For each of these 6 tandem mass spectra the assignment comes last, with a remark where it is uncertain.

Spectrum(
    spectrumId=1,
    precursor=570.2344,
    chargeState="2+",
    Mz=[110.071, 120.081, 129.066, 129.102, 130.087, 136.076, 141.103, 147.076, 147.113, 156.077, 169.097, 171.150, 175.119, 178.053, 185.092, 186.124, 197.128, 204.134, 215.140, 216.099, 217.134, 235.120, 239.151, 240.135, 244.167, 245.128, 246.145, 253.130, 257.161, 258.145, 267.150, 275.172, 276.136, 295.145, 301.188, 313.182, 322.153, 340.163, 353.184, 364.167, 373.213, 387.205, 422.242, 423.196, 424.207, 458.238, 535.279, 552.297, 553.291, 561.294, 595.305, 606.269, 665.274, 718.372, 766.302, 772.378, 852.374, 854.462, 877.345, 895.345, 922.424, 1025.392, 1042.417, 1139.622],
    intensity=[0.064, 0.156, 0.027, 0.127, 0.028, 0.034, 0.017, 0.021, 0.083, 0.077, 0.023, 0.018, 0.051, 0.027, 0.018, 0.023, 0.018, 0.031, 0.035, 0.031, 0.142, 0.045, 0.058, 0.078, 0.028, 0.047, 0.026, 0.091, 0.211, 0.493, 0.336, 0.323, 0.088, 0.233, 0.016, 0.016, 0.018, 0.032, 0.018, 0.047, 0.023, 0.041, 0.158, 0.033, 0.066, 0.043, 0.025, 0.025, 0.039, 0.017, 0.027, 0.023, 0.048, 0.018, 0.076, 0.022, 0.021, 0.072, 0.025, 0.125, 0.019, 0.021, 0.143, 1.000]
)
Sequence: PFEC(+57.02)NQC(+57.02)GK (0.99)
Modified residues: carbamidomethylation on C4 and carbamidomethylation on C7
Chemical formula: C46H70N14O16S2
Calculated monoisotopic mass: 1138.4536 Da
Order not shown by the fragments: N5-Q6
Fragment ions: 147.113 -> y1, 204.134 -> y2, 364.167 -> y3, 606.269 -> y5, 766.302 -> y6, 895.345 -> y7, 1042.417 -> y8, 245.128 -> b2, 129.102 -> y1-H2O, 130.087 -> y1-NH3, 186.124 -> y2-H2O, 877.345 -> y7-H2O, 1025.392 -> y8-NH3, 217.134 -> a2, 120.081 -> Imm-F

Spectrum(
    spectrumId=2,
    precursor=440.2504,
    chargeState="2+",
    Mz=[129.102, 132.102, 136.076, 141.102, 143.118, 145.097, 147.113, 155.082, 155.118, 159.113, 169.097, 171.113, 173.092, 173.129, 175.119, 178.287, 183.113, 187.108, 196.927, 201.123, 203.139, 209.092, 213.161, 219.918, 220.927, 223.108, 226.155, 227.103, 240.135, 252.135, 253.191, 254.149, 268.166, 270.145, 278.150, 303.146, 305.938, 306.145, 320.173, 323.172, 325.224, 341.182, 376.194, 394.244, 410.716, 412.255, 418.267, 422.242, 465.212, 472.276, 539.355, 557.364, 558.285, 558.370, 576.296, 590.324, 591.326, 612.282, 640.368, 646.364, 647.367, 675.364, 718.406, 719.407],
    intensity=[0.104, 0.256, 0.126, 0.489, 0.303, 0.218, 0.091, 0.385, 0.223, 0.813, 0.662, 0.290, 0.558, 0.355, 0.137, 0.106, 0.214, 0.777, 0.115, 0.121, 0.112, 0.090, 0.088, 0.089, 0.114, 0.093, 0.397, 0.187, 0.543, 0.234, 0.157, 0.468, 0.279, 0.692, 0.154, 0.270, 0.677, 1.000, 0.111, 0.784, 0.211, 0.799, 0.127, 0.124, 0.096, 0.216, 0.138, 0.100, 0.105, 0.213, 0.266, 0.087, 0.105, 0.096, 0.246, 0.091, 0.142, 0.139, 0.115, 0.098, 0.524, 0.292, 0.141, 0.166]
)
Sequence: PAAPAPVEK (0.25)
Fragment ions: 147.113 -> y1, 472.276 -> y4, 640.368 -> y6, 169.097 -> b2, 240.135 -> b3, 129.102 -> y1-H2O, 141.102 -> a2

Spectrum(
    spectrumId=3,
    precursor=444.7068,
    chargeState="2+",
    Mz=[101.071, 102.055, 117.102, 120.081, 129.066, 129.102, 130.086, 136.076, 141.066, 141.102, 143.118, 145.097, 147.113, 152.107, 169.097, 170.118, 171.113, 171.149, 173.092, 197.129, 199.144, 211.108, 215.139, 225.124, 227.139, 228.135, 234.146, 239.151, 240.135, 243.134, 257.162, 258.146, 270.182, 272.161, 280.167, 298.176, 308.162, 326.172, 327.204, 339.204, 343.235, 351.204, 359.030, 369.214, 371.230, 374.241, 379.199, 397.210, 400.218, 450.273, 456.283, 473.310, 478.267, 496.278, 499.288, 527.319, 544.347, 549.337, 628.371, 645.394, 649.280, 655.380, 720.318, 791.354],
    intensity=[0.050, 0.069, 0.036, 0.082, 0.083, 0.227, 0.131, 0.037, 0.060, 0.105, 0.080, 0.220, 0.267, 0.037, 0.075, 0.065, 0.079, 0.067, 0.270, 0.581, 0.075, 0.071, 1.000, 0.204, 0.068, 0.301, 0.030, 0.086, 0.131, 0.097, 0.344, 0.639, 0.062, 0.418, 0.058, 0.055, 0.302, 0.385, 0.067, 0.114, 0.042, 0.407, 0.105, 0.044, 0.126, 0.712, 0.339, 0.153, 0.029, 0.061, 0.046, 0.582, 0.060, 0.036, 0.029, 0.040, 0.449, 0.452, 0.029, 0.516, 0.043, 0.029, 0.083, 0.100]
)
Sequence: PAAGDENSK (0.75)
Fragment ions: 147.113 -> y1, 234.146 -> y2, 649.280 -> y6, 720.318 -> y7, 791.354 -> y8, 169.097 -> b2, 240.135 -> b3, 129.102 -> y1-H2O, 130.086 -> y1-NH3, 141.102 -> a2, 102.055 -> Imm-E

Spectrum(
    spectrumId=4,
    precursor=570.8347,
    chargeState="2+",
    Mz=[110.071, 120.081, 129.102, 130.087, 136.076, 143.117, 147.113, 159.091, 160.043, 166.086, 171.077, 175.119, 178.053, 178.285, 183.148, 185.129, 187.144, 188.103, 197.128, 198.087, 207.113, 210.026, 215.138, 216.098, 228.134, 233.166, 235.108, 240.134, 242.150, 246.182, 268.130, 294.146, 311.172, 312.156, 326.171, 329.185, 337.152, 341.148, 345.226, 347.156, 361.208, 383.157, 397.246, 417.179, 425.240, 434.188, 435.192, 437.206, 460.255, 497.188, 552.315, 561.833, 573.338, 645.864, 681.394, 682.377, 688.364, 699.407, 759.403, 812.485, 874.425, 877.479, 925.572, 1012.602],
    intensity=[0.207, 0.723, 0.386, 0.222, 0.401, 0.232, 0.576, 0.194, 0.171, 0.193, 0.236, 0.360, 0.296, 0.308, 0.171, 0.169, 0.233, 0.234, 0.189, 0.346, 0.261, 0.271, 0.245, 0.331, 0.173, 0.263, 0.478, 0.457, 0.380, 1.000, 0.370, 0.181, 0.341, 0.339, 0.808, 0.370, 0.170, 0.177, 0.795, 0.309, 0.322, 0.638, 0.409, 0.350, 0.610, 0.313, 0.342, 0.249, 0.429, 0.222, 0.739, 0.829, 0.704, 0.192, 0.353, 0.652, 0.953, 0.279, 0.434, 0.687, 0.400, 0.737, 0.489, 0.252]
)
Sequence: QSLLQPLDVK (0.99)
Modified residues: none
Chemical formula: C51H89N13O16
Calculated monoisotopic mass: 1139.6550 Da
From protein: Keratin, type II cytoskeletal 2 epidermal (Krt2, Q3TTY5)
Protein's organism: Mus musculus
Order not shown by the fragments: Q5-L7
Fragment ions: 147.113 -> y1, 246.182 -> y2, 361.208 -> y3, 699.407 -> y6, 812.485 -> y7, 925.572 -> y8, 1012.602 -> y9, 216.098 -> b2, 329.185 -> b3, 129.102 -> y1-H2O, 130.087 -> y1-NH3, 681.394 -> y6-H2O, 682.377 -> y6-NH3, 198.087 -> b2-H2O, 311.172 -> b3-H2O, 312.156 -> b3-NH3, 425.240 -> b4-NH3, 552.315 -> b5-H2O, 877.479 -> b8-H2O, 188.103 -> a2, 561.833 -> precursor-H2O^2+, 326.171 -> internal PLD

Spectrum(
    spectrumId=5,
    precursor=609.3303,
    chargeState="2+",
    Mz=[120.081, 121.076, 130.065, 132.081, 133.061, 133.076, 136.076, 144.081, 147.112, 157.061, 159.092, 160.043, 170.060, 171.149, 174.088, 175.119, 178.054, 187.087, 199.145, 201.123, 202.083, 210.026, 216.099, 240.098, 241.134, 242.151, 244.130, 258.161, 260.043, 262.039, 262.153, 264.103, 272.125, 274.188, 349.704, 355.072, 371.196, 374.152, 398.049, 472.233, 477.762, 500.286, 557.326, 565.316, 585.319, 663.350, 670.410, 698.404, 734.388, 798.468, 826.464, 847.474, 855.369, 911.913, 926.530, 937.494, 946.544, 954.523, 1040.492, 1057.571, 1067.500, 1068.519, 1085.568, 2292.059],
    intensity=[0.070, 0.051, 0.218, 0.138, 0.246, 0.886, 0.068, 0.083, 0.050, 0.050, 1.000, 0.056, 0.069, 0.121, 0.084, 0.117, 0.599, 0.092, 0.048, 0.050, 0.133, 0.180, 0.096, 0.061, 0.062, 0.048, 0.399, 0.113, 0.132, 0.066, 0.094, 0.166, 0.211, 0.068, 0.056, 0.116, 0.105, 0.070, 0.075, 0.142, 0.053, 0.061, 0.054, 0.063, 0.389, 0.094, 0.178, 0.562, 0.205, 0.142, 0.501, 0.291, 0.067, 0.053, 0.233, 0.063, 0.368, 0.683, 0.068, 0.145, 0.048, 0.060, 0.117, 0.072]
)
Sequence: (+57.02)-DVVLAYPEVR (0.60); D(+57.02)VVLAYPEVR (0.15)
These differ only in where the modification sits.
Fragment ions (first sequence): 175.119 -> y1, 274.188 -> y2, 500.286 -> y4, 663.350 -> y5, 734.388 -> y6, 847.474 -> y7, 946.544 -> y8, 272.125 -> b2, 371.196 -> b3, 244.130 -> a2, 136.076 -> Imm-Y

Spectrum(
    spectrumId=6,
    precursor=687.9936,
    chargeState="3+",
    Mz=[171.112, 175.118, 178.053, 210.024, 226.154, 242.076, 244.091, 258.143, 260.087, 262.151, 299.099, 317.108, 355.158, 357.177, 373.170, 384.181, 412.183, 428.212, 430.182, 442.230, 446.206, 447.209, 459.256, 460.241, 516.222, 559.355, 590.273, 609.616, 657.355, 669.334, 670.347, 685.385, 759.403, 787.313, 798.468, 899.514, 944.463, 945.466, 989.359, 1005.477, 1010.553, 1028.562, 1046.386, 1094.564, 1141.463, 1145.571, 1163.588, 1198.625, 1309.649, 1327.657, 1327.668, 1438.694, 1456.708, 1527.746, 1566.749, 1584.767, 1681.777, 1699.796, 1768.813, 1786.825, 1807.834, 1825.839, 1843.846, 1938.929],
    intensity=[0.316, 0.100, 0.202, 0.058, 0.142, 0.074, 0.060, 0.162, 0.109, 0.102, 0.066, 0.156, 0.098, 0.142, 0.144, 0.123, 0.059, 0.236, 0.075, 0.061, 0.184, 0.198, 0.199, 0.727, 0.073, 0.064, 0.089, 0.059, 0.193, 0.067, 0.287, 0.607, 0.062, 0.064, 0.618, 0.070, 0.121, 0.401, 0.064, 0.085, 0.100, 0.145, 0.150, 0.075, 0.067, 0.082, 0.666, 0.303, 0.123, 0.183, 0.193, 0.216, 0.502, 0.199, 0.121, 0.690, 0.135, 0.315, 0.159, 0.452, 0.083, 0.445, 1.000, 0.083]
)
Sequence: LGSDGAE(+57.02)ESMETLPKPSEK (0.25); LGSDGAEE(+57.02)SMETLPKPSEK (0.25); LGSDGAEESM(+57.02)ETLPKPSEK (0.15); (+57.02)-LGSDGAEESMETLPKPSEK (0.10)
These differ only in where the modification sits.
Fragment ions (first sequence): 460.241 -> y4, 685.385 -> y6, 798.468 -> y7, 899.514 -> y8, 1028.562 -> y9, 171.112 -> b2, 258.143 -> b3, 373.170 -> b4, 1699.796 -> b16, 1786.825 -> b17, 442.230 -> y4-H2O, 1010.553 -> y9-H2O, 355.158 -> b4-H2O, 412.183 -> b5-H2O, 1681.777 -> b16-H2O, 1768.813 -> b17-H2O, 242.076 -> internal GSD-H2O, 244.091 -> internal DGA, 260.087 -> internal GSD, 317.108 -> internal GSDG

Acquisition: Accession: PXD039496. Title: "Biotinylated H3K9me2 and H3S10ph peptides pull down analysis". The sample analysed here came from Mus musculus. Digestion: trypsin. MS instrument: Orbitrap Fusion Lumos. Fragment m/z values are singly charged equivalents where a charge could be assigned, and as recorded otherwise.